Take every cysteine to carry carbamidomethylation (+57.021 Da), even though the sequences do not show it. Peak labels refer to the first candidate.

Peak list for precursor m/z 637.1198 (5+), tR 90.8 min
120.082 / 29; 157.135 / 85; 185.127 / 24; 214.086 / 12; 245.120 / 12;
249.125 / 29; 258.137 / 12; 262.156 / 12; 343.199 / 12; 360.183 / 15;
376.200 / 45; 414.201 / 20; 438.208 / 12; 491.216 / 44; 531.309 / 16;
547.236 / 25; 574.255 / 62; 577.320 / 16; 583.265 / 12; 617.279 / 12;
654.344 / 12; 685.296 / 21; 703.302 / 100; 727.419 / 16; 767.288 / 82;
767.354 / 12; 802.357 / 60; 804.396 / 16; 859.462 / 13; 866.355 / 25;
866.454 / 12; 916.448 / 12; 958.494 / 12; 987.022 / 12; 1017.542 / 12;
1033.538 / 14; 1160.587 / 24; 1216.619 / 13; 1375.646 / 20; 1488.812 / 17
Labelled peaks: 376.200 [y3 +NSR], 491.216 [y4 +D], 767.288 [y6 +EM[+15.9949]], 866.355 [y7 +V], 583.265 [y10++ +SVI], 185.127 [b2 +AI], 1216.619 [b10], 958.494 [b16++], 245.120 [y2-NH3], 574.255 [y5-CH4SO], 802.357 [y7-CH4SO], 157.135 [a2], 120.082 [F immonium]
Peptide candidates:
1. AIFEEELRDLQSQIKDTSVIVEM[+15.9949]DNSR	strong, 90%
Chemical formula: C134H221N37O50S | Theoretical neutral mass: 3180.5609 Da | Precursor error: +0.5 ppm | Share of listed intensity explained: 50% | Bonds covered: 8 of 26 | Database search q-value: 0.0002 | Measured neutral mass: 3180.563 Da | Order not fixed by the main ion series: A1-I2, F3-L10, Q11-D16, S18-I20, E22-M23, N25-R27

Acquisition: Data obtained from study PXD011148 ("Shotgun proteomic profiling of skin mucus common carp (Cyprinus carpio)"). The biological material was derived from Cyprinus carpio. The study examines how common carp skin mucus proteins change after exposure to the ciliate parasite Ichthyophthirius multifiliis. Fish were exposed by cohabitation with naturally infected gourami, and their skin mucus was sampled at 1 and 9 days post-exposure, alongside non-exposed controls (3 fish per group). Sample conditions: material: skin mucus; treatment: Ichthyophthirius multifiliis exposure by cohabitation; time: 1 day post-exposure; group: exposed 1 day. For digestion, trypsin was used. The spectra were recorded on TripleTOF 5600.